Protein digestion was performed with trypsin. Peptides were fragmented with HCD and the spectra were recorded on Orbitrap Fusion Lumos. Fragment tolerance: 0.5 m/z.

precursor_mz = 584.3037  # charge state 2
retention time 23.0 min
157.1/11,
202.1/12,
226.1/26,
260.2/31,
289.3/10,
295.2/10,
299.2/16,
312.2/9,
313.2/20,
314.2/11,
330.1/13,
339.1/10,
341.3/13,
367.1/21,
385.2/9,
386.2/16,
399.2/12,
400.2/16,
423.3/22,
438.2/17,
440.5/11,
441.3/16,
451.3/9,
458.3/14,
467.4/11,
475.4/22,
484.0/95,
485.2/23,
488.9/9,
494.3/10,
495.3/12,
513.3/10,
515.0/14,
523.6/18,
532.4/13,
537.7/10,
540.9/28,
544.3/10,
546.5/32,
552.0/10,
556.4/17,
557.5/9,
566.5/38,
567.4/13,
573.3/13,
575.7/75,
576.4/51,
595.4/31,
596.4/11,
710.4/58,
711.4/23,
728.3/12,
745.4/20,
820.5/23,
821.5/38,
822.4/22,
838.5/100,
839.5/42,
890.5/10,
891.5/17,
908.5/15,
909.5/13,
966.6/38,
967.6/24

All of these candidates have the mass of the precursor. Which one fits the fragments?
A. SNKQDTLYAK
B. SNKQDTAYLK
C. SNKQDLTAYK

B fits best. Matched fragment ions of the b and y series: 12 for A, 15 for B and 10 for C.

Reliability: secure, 99%
Peak labels:
mz,ion
838.5,y7
484.0,y8++
575.7,parent-H2O++
710.4,y6
839.5,y7 isotope
821.5,y7-NH3
966.6,y8
260.2,y2
595.4,y5
540.9,y9++
967.6,y8 isotope
711.4,y6 isotope
822.4,y7-NH3 isotope
423.3,y3
745.4,b7
313.2,b3-NH3
441.3,b4-NH3
908.5,b8
458.3,b4
330.1,b3
573.3,b5
202.1,b2
728.3,b7-NH3
596.4,y5 isotope
494.3,y4
890.5,b8-H2O
312.2,b3-H2O